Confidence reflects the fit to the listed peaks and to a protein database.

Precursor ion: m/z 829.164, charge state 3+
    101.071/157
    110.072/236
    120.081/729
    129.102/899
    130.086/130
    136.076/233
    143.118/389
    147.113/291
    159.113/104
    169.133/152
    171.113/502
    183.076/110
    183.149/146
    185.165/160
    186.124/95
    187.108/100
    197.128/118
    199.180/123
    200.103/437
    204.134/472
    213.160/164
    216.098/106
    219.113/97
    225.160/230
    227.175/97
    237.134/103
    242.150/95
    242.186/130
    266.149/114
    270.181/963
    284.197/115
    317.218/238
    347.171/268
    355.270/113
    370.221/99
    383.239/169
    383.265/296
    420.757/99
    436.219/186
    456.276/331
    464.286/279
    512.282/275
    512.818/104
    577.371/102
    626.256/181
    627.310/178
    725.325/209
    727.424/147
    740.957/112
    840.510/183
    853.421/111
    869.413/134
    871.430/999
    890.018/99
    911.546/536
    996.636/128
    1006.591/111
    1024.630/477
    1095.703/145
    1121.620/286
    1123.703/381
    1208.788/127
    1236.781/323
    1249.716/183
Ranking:
1. VNRPFLIAIVLKDTQSIIFLGK | 99%
Chemical formula: C118H197N29O29
Calculated monoisotopic mass: 2484.4832 Da
Backbone bonds with an ion: 14 of 21
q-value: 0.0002
Measured neutral mass: 2484.470 Da
Residues the ladder does not order: V1-R3, P4-L6, T14-I17
Peaks accounted for: {"147.113": "y1", "204.134": "y2", "317.218": "y3", "159.113": "y3++", "464.286": "y4", "577.371": "y5", "1006.591": "y9", "1121.620": "y10", "1249.716": "y11", "370.221": "b3", "727.424": "b6", "840.510": "b7", "420.757": "b7++", "911.546": "b8", "456.276": "b8++", "1024.630": "b9", "512.818": "b9++", "1123.703": "b10", "1236.781": "b11", "129.102": "y1-H2O", "130.086": "y1-NH3", "187.108": "y2-NH3", "890.018": "b16-NH3++", "186.124": "a2", "996.636": "a9", "1095.703": "a10", "1208.788": "a11", "284.197": "int(AIV)", "101.071": "Q immonium", "120.081": "F immonium"}

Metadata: The digest was prepared with trypsin. The instrument used was Q Exactive HF-X.